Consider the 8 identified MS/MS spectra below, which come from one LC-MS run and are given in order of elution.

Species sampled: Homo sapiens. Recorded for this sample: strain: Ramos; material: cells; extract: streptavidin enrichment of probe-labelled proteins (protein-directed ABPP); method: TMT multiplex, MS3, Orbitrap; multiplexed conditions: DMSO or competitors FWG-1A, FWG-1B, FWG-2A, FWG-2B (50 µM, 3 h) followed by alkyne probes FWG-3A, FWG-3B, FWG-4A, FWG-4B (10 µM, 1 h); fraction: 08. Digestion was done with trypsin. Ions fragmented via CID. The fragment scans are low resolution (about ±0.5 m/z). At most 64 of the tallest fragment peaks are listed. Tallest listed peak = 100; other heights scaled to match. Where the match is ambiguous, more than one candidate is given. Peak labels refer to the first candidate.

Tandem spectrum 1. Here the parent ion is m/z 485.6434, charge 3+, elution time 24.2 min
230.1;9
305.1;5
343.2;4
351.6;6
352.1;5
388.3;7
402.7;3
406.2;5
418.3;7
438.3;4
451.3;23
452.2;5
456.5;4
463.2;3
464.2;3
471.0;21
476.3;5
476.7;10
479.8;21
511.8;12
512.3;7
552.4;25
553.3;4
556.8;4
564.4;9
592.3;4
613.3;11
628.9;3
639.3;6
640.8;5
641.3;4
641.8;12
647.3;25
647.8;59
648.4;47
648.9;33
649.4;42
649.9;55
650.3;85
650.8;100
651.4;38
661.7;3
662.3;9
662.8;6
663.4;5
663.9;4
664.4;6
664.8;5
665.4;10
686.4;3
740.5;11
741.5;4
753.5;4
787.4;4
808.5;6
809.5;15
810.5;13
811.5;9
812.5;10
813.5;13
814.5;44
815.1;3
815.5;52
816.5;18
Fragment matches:
418.3: b1
451.3: y1
479.8: parent-H2O+++
552.4: y2
553.3: y2 isotope
686.4: b3-NH3
Call: (tmtpro)-LRETVTK(tmtpro)
Confidence: 0.90
Alternatives: nothing close
Calculated monoisotopic mass: 1453.9114 Da
Share of listed intensity explained: 8%
Species: Homo sapiens

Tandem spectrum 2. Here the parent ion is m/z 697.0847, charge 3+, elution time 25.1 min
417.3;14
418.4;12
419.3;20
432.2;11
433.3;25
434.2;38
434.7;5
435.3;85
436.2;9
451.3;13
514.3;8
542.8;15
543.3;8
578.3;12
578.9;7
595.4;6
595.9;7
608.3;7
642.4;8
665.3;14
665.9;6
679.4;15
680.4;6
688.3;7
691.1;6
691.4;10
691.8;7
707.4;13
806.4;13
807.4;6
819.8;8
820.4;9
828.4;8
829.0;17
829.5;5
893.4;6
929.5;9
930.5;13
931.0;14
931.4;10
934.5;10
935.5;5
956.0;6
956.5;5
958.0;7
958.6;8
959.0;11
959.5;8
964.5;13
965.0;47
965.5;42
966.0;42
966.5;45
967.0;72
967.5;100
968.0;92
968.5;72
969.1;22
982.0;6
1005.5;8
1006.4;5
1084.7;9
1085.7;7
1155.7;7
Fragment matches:
433.3: y1-H2O
434.2: b1
451.3: y1
514.3: y4++
542.8: y5++
578.3: y6++
608.3: b3
642.4: y7++
679.4: a4
691.4: parent-H2O+++
707.4: b4
806.4: b5
807.4: b5 isotope
829.0: y11++
934.5: b6
935.5: b6 isotope
1005.5: b7
1006.4: b7 isotope
1084.7: y5
1085.7: y5 isotope
1155.7: y6
Call: (tmtpro)-ESSVVQAGGSK(tmtpro)K(tmtpro)
Confidence: 0.90
Alternatives: nothing close
Calculated monoisotopic mass: 2088.2361 Da
Share of listed intensity explained: 22%
Species: Homo sapiens

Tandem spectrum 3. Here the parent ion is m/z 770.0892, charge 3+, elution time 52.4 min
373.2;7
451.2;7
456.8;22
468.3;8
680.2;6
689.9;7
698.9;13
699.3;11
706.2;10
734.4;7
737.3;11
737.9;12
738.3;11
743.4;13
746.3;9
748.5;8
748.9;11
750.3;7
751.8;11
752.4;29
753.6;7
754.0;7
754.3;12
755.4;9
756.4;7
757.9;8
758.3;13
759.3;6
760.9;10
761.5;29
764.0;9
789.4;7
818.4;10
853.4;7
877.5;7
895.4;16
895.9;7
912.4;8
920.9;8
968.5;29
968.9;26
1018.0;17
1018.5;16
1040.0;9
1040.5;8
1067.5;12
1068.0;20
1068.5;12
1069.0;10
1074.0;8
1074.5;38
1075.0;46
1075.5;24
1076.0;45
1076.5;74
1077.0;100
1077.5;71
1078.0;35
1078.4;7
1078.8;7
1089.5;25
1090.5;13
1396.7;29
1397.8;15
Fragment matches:
373.2: y3
456.8: b5++
468.3: b1
680.2: b10-H2O++
698.9: y13++
738.3: b4-H2O
746.3: b11++
789.4: b12++
818.4: y7
853.4: b13++
877.5: y16++
912.4: b5
920.9: y17++
968.5: b15++
1018.0: b16++
1018.5: y9
1068.0: b17++
1089.5: y10
1090.5: y10 isotope
1396.7: y13
1397.8: y13 isotope
Call: (tmtpro)-YSSNRPPIASLSQTEVVR
Confidence: 0.99
Alternatives: nothing close
Calculated monoisotopic mass: 2307.2507 Da
Share of listed intensity explained: 26%
Species: Homo sapiens

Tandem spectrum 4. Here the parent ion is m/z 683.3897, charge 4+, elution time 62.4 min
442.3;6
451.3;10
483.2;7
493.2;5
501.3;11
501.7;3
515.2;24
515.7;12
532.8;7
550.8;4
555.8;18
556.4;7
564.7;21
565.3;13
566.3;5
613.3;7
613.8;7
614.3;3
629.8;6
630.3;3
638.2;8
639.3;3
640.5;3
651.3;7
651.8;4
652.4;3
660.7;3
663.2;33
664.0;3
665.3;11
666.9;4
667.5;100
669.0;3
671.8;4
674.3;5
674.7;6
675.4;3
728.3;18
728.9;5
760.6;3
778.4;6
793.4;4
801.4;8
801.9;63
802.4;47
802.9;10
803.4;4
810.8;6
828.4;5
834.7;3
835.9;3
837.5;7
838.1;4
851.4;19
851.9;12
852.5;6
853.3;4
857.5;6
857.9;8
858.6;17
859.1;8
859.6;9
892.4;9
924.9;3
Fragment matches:
451.3: y1
515.2: b7++
555.8: b8-H2O++ or y4++
564.7: b8++
728.3: y7++
778.4: b5
801.9: y8++
851.4: y9++
892.4: b6
Call: (tmtpro)-GM(ox)GLVNHVFTEDNLK(tmtpro)K(tmtpro)
Confidence: 0.99
Alternatives: nothing close
Calculated monoisotopic mass: 2729.5356 Da
Share of listed intensity explained: 27%
Species: Homo sapiens

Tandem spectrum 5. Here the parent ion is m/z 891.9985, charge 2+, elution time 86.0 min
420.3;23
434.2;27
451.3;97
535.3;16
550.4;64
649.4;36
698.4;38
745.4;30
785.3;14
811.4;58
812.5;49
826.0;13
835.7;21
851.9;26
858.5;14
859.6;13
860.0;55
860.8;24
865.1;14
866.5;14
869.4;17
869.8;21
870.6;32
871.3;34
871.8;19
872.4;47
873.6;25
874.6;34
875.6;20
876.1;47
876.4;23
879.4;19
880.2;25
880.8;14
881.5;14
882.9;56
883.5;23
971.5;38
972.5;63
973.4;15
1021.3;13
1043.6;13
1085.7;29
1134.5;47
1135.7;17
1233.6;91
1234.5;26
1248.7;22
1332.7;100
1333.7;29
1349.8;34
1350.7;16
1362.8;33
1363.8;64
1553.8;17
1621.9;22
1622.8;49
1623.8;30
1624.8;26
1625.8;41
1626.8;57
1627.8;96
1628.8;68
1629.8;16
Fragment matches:
434.2: b1
451.3: y1
535.3: b2
550.4: y2
649.4: y3
698.4: b3
811.4: b4
812.5: y4
882.9: parent-H2O++
971.5: b5
972.5: y5
973.4: y5 isotope
1085.7: y6
1134.5: b6
1135.7: b6 isotope
1233.6: b7
1234.5: b7 isotope
1248.7: y7
1332.7: b8
1333.7: b8 isotope
1349.8: y8
1350.7: y8 isotope
Call: (tmtpro)-ETYLC(cam)YVVK(tmtpro)
Confidence: 0.99
Alternatives: nothing close
Calculated monoisotopic mass: 1781.9883 Da
Share of listed intensity explained: 44%
Species: Homo sapiens

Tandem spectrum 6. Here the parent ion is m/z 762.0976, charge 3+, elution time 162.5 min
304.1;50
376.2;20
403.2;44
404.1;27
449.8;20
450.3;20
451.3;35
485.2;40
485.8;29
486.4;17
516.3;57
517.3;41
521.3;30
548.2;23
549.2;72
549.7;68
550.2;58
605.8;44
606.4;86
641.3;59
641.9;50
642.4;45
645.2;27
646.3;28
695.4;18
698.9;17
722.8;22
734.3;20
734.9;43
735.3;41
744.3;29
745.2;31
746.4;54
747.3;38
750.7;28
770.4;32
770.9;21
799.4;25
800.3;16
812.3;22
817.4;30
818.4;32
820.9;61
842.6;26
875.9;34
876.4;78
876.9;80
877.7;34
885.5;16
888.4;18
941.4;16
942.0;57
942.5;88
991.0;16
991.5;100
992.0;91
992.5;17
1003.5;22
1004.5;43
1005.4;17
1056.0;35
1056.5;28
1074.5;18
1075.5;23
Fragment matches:
304.1: y2
376.2: b1
403.2: y3
516.3: y4
549.2: b10++
606.4: b11++
641.3: b12++
645.2: y5
698.9: b13++
734.9: b14++
746.4: y6
770.4: b15++
799.4: y7-H2O or a6
817.4: y7
820.9: b16++
842.6: y17++
885.5: b17++
888.4: y8
942.0: b18++
991.5: b19++
1003.5: y9
1056.0: b20++
1074.5: y10
Call: (tmtpro)-APGALLAAAGLADAATEIVER
Confidence: 0.90
Alternatives: nothing close
Calculated monoisotopic mass: 2283.2759 Da
Share of listed intensity explained: 40%
Species: Homo sapiens

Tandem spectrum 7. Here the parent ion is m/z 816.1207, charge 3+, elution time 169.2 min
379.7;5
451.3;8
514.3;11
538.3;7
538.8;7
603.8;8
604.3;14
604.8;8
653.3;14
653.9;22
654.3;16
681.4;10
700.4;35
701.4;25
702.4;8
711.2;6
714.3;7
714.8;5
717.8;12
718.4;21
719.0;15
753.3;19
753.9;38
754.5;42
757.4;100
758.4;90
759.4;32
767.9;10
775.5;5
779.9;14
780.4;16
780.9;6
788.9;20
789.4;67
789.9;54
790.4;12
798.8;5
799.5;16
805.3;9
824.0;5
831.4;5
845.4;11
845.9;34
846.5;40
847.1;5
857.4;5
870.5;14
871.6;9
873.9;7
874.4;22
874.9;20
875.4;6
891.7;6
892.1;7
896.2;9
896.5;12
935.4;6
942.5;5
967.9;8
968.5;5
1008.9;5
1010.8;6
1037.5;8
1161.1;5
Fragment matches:
653.9: b10++
700.4: y6
718.4: b11++
753.9: b12++
757.4: y7
779.9: b13-H2O++
789.4: b13++
845.9: b14++
870.5: y8
871.6: y8 isotope
874.4: b15++
935.4: b6
Call: (tmtpro)-AM(ox)EAVLTGLVEAALGPEVLSR
Confidence: 0.90
Alternatives: nothing close
Calculated monoisotopic mass: 2445.3474 Da
Share of listed intensity explained: 35%
Species: Homo sapiens

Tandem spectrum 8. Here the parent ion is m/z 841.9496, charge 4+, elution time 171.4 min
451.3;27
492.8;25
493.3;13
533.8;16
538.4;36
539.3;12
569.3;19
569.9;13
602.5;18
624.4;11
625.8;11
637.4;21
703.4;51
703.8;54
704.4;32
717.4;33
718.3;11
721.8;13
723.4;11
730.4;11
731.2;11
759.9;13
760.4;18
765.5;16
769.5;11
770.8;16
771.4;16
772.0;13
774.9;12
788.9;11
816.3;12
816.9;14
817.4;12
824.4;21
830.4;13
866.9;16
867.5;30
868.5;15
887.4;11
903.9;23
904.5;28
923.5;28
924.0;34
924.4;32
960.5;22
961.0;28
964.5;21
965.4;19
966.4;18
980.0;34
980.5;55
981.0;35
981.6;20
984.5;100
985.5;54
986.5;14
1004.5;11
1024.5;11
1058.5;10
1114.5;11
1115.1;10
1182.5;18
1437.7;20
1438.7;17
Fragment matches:
492.8: y9++
602.5: b3
717.4: y6
718.3: y6 isotope
723.4: y14++
765.5: b4
830.4: y7
887.4: y8
904.5: b14++
961.0: b15++
984.5: y9
985.5: y9 isotope
1058.5: y20++
1114.5: y21++
Call: (tmtpro)-LALYEDGALDSLQLLSSSSLPGLGLEQDR
Confidence: 0.90
Alternatives: nothing close
Calculated monoisotopic mass: 3363.7734 Da
Share of listed intensity explained: 27%
Species: Homo sapiens